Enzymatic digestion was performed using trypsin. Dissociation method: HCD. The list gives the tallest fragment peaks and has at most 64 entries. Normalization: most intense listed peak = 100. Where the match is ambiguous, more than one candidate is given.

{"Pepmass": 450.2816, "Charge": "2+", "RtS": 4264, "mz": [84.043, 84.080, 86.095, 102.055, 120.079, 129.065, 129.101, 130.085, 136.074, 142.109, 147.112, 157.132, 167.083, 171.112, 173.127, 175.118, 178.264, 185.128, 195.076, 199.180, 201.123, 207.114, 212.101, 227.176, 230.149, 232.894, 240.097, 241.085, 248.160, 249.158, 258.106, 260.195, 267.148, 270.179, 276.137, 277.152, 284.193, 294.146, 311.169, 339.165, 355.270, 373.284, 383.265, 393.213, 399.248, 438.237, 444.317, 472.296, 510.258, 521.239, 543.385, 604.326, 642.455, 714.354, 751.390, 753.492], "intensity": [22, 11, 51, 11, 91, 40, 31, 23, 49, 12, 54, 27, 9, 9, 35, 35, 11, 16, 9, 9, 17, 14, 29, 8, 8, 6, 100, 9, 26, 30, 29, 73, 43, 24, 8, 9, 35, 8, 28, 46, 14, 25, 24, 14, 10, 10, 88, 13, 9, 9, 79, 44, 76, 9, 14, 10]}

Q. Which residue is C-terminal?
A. K = lysine.

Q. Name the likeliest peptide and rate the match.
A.
  EQVVAIIK | near certain

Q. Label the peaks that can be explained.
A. {"240.097": "b2-H2O", "444.317": "y4", "543.385": "y5", "642.455": "y6", "260.195": "y2", "147.112": "y1", "86.095": "imm(L/I)", "339.165": "b3-H2O", "284.193": "int VAI", "129.101": "y1-H2O", "258.106": "b2", "157.132": "int AI-CO", "373.284": "y3", "270.179": "int VVA", "383.265": "int VVAI", "130.085": "y1-NH3", "84.043": "imm(E-H2O)", "185.128": "int AI", "355.270": "y3-H2O", "102.055": "a1", "84.080": "imm(K-NH3)", "753.492": "y7-NH3", "438.237": "b4-H2O", "171.112": "int VA", "241.085": "b2-NH3", "510.258": "b5-NH3", "199.180": "int II-CO", "227.176": "int II"}

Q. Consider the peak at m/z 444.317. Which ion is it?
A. m/z 444.317 is assigned as y4, that is, the last 4 residues (AIIK), charge 1+.

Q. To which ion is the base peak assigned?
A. m/z 240.097 corresponds to b2-H2O, i.e. the first 2 residues (EQ), charge 1+ after loss of water.